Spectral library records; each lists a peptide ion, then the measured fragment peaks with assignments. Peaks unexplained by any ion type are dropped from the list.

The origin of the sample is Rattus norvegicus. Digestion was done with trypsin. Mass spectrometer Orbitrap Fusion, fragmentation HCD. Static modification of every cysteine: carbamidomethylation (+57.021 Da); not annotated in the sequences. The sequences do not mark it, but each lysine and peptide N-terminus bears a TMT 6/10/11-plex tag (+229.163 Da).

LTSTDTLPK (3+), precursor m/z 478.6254
(171.076,24) <int(TS-18)>
(189.087,11) <int(TS)>
(199.071,35) <int(TD-18)>
(217.082,15) <int(TD)>
(230.170,341) <cleaved tag>
(237.168,208) <y2(2+)>
(315.259,59) <a1>
(343.254,158) <b1>
(376.276,432) <y1>
(416.307,16) <a2>
(426.292,20) <b2-18>
(444.302,134) <b2>
(473.329,999) <y2>
(503.339,28) <a3>
(513.324,66) <b3-18>
(531.334,127) <b3>
(586.414,15) <y3>
(604.387,35) <a4>
(614.371,76) <b4-18>
(632.382,102) <b4>
(729.398,28) <b5-18>
(747.409,672) <b5>
(820.461,69) <a6>
(830.446,212) <b6-18>
(848.456,140) <b6>
Estimated confidence: 0.99

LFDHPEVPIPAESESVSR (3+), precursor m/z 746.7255
(141.102,63) <int(PA-28)>
(158.092,23) <y1-17>
(169.097,56) <int(PA)>
(175.119,82) <y1>
(199.108,175) <int(PE-28)>
(217.082,25) <int(ES)>
(227.103,246) <int(PE)>
(230.170,142) <cleaved tag>
(235.119,26) <int(HP)>
(245.124,40) <y2-17>
(262.151,27) <y2>
(298.140,112) <int(PAE)>
(308.161,21) <int(PEV-18)>
(315.259,50) <a1>
(326.171,72) <int(PEV)>
(343.255,111) <b1>
(361.219,22) <y3>
(371.709,315) <b4(2+)>
(385.172,63) <int(PAES)>
(420.235,44) <b5(2+)>
(423.224,23) <int(PEVP)>
(448.251,103) <y4>
(481.233,26) <y9(2+)>
(484.756,289) <b6(2+)>
(490.323,75) <b2>
(514.214,46) <int(PAESE)>
(534.290,40) <b7(2+)>
(601.247,36) <int(PAESES)>
(605.350,999) <b3>
(664.326,136) <y6>
(714.414,166) <a4>
(724.398,60) <b4-18>
(742.409,504) <b4>
(775.359,21) <y7-18>
(793.369,71) <y7>
(864.405,91) <y8>
(940.509,23) <a6>
(943.448,34) <y9-18>
(944.436,46) <y9-17>
(961.458,417) <y9>
(968.503,46) <b6>
(1074.540,34) <y10>
(1153.583,23) <y11-18>
(1171.594,269) <y11>
(1270.662,27) <y12>
Estimated confidence: 0.99

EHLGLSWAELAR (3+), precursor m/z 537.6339
(158.092,54) <y1-17>
(159.091,213) <immonium W>
(175.119,192) <y1>
(201.087,44) <int(AE)>
(229.129,70) <y2-17>
(230.170,365) <cleaved tag>
(246.125,82) <int(SW-28)>
(246.156,46) <y2>
(248.639,187) <b2(2+)>
(274.119,78) <int(SW)>
(305.182,97) <b3(2+)>
(314.171,58) <int(AEL)>
(331.218,82) <a1>
(333.692,465) <b4(2+)>
(342.214,53) <y3-17>
(359.213,366) <b1>
(359.240,149) <y3>
(387.167,50) <int(WAE)>
(424.746,91) <b6-18(2+)>
(468.277,188) <a2>
(488.283,168) <y4>
(496.272,999) <b2>
(559.320,464) <y5>
(581.362,56) <a3>
(609.356,136) <b3>
(666.378,317) <b4>
(745.399,229) <y6>
(751.467,56) <a5>
(779.462,67) <b5>
(832.431,333) <y7>
(848.482,56) <b6-18>
(945.516,53) <y8>
(1002.536,159) <y9>
Estimated confidence: 0.99

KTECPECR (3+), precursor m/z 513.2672
(133.043,126) <immonium C(cam)>
(158.092,161) <y1-17>
(175.119,466) <y1>
(230.170,585) <cleaved tag>
(294.218,136) <b1(2+)>
(318.123,209) <y2-17>
(335.150,976) <y2>
(344.742,141) <b2(2+)>
(387.134,110) <int(ECP)>
(409.264,697) <b3(2+)>
(489.279,999) <b4(2+)>
(507.264,88) <p-18(3+)>
(537.806,90) <b5(2+)>
(544.219,160) <y4-17>
(561.245,338) <y4>
(602.327,660) <b6(2+)>
(721.276,337) <y5>
(850.318,114) <y6>
(951.366,346) <y7>
Estimated confidence: 0.99

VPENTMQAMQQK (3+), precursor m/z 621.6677
(172.108,43) <int(QA-28)>
(200.103,39) <int(QA)>
(227.102,63) <int(PE)>
(230.170,722) <cleaved tag>
(260.106,148) <int(MQ)>
(301.243,288) <a1>
(329.238,999) <b1>
(331.143,48) <int(MQA)>
(341.146,106) <int(PEN)>
(376.276,746) <y1>
(442.193,62) <int(PENT)>
(486.324,71) <y2-18>
(487.308,242) <y2-17>
(504.335,659) <y2>
(527.339,56) <a3>
(555.334,495) <b3>
(614.383,65) <y3-18>
(615.367,370) <y3-17>
(632.393,439) <y3>
(641.382,75) <a4>
(669.377,744) <b4>
(742.430,229) <a5>
(746.407,40) <y4-17>
(752.414,352) <b5-18>
(763.433,355) <y4>
(770.424,971) <b5>
(817.444,46) <y5-17>
(834.470,241) <y5>
(873.470,101) <a6>
(883.455,45) <b6-18>
(901.465,312) <b6>
(945.503,91) <y6-17>
(962.529,111) <y6>
(1001.528,38) <a7>
(1029.523,142) <b7>
(1100.560,87) <b8>
Estimated confidence: 0.99

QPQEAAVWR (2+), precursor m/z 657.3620
(158.092,65) <y1-17>
(159.091,232) <immonium W>
(175.119,363) <y1>
(226.118,213) <int(PQ)>
(230.170,999) <cleaved tag>
(258.108,39) <int(QE)>
(329.144,39) <int(QEA)>
(330.234,505) <a1>
(344.172,182) <y2-17>
(355.161,297) <int(PQE)>
(358.229,616) <b1>
(361.198,101) <y2>
(426.198,201) <int(PQEA)>
(497.235,207) <int(PQEAA)>
(531.304,50) <y4>
(583.340,66) <b3>
(596.304,127) <int(PQEAAV)>
(602.341,280) <y5>
(648.850,43) <p-17(2+)>
(712.383,213) <b4>
(731.383,68) <y6>
(783.420,240) <b5>
(826.458,44) <a6>
(842.415,46) <y7-17>
(854.457,320) <b6>
(859.443,91) <y7>
(939.470,44) <y8-17>
(953.525,105) <b7>
(956.495,864) <y8>
Estimated confidence: 0.99